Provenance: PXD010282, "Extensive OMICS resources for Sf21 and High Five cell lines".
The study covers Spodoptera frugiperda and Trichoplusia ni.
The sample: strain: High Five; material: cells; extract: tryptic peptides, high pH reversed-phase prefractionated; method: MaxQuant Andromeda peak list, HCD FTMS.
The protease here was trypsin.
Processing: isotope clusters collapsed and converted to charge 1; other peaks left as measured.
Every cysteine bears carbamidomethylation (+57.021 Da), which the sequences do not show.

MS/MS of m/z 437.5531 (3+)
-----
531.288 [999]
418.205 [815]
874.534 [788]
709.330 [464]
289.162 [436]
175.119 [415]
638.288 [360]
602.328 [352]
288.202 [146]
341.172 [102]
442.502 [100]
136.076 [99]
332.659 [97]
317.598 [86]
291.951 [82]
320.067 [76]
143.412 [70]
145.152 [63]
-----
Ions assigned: 175.119 (y1), 289.162 (y2), 418.205 (y3), 531.288 (y4), 602.328 (y5), 638.288 (b6), 709.330 (b7)
Peptide matches:
1) LSHADNAALENR (0.99)
Modifications: none
Formula: C53H87N19O20
Calculated monoisotopic mass: 1309.6375 Da
Precursor mass error: -0.0 ppm
Explained intensity: 69%
Cleavages seen: 6 of 11
Observed mass: 1309.637 Da